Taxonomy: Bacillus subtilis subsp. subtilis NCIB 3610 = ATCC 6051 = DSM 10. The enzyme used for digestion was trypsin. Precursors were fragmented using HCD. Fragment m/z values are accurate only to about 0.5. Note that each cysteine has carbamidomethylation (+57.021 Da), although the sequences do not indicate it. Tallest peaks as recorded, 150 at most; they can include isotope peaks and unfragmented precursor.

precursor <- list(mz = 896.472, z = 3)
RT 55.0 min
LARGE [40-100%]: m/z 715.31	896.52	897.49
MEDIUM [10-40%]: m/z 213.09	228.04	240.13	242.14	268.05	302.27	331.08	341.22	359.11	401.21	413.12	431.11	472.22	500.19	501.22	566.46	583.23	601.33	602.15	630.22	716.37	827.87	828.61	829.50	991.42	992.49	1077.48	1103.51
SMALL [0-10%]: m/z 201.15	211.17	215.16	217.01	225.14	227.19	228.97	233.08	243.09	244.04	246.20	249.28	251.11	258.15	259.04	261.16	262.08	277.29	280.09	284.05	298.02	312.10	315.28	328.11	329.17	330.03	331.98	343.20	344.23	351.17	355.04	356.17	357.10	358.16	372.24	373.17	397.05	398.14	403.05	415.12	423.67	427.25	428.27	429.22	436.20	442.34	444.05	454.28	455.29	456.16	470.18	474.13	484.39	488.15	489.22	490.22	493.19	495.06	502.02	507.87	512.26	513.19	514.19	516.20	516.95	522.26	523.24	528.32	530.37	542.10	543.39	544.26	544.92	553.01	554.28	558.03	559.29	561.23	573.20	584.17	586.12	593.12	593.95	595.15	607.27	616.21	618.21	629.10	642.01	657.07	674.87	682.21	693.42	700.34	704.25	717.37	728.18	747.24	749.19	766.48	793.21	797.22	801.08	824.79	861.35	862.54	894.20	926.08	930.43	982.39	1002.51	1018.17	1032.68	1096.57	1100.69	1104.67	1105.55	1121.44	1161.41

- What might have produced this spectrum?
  {"SSAILEPGM(ox)VVTVEPGIYIPETGGVR": "99%"}

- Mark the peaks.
  228.04: b3-H2O | 331.08: y3 | 359.11: b4 | 454.28: b5-H2O | 472.22: b5 | 489.22: y5 | 583.23: b6-H2O | 584.17: b6-H2O M+1 | 618.21: y6 | 715.31: y7 | 716.37: y7 M+1 | 991.42: y9 | 992.49: y9 M+1

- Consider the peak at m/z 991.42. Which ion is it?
  You are looking at y9 at m/z 991.42, which corresponds to the last 9 residues (YIPETGGVR), charge 1+.

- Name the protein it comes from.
  Uncharacterized peptidase YqhT (yqhT, P54518), residues 303 to 328.

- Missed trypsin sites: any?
  No.